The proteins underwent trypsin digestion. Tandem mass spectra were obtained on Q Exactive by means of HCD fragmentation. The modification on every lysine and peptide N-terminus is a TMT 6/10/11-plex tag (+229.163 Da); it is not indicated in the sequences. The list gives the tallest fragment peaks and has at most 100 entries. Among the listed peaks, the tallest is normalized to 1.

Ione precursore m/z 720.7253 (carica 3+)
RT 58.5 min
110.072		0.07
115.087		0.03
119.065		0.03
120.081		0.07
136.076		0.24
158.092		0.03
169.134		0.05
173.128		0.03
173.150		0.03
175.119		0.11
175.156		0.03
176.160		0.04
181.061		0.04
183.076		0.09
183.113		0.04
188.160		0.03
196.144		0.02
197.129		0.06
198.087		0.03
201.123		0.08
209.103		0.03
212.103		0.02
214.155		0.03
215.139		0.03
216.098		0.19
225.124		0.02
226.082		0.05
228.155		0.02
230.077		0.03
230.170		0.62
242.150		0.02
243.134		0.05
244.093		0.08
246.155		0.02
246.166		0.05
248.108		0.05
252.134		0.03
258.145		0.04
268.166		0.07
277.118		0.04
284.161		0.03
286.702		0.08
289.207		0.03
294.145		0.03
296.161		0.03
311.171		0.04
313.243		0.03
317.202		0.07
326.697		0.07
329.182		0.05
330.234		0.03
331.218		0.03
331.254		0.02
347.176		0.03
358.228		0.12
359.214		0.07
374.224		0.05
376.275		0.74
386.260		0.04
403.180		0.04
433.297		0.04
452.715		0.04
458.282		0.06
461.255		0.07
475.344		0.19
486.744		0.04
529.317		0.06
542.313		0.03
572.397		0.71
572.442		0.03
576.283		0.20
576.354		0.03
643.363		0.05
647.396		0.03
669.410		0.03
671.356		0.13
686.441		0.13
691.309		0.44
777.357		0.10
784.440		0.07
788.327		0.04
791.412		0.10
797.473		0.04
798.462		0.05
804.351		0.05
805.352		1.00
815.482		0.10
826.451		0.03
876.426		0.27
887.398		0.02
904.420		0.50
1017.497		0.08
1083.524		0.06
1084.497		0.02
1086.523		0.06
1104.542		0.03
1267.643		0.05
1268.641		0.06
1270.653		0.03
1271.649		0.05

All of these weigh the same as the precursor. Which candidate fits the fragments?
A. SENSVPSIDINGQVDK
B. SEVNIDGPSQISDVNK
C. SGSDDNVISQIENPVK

The answer is C. How many b and y ions does each candidate match? 4 for A, 2 for B and 15 for C.

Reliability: firm, 99%
Fragment annotation: 376.275 is y1, 475.344 is y2, 572.397 is y3, 286.702 is y3^2+, 686.441 is y4, 815.482 is y5, 317.202 is b1, 374.224 is b2, 461.255 is b3, 576.283 is b4, 691.309 is b5, 805.352 is b6, 904.420 is b7, 1017.497 is b8, 1104.542 is b9, 669.410 is y4-NH3, 797.473 is y5-H2O, 798.462 is y5-NH3, 788.327 is b6-NH3, 887.398 is b7-NH3, 1086.523 is b9-H2O, 289.207 is a1, 777.357 is a6, 876.426 is a7, 169.134 is int. PV-CO, 173.128 is int. IS-CO, 183.113 is int. IS-H2O, 197.129 is int. PV, 198.087 is int. SQ-H2O, 201.123 is int. IS, 212.103 is int. NP, 214.155 is int. QI-CO, 215.139 is int. IE-CO, 216.098 is int. SQ, 225.124 is int. IE-H2O, 226.082 is int. EN-H2O, 230.077 is int. DN, 242.150 is int. QI, 243.134 is int. IE, 244.093 is int. EN, 311.171 is int. NPV, 329.182 is int. ISQ, 230.170 is whole tag